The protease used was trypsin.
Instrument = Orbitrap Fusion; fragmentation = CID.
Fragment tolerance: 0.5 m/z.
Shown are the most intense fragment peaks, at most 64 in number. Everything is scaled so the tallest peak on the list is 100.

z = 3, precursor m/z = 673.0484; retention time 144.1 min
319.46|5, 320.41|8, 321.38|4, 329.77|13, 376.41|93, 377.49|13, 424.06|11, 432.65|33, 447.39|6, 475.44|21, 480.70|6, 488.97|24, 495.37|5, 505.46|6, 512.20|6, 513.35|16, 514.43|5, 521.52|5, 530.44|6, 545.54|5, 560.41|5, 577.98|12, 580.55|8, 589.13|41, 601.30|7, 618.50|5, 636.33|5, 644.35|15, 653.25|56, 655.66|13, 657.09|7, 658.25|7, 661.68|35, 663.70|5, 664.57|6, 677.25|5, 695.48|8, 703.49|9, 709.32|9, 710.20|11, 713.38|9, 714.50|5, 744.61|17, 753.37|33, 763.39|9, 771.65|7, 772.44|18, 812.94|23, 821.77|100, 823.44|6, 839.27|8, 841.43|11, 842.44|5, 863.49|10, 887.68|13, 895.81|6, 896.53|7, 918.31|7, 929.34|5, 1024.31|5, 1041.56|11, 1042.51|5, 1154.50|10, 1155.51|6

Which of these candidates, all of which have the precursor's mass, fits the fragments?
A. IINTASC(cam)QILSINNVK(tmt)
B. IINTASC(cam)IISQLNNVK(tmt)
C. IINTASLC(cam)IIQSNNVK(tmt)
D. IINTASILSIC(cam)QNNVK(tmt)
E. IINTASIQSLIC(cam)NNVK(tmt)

E, sequence IINTASIQSLIC(cam)NNVK(tmt).

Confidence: high
Annotated peaks:
m/z 376.41: y1
m/z 377.49: y1 13C
m/z 432.65: y5^2
m/z 475.44: y2
m/z 488.97: y6^2
m/z 495.37: b5-18
m/z 513.35: b5
m/z 514.43: b5 13C
m/z 521.52: b10^2
m/z 577.98: b11^2
m/z 589.13: y8^2
m/z 653.25: y9^2
m/z 695.48: b7-18
m/z 703.49: y4
m/z 709.32: y10^2
m/z 713.38: b7
m/z 714.50: b7 13C
m/z 753.37: y11^2
m/z 821.77: b15^2
m/z 823.44: b8-18
m/z 841.43: b8
m/z 842.44: b8 13C
m/z 863.49: y5
m/z 1041.56: b10
m/z 1042.51: b10 13C
m/z 1154.50: b11
m/z 1155.51: b11 13C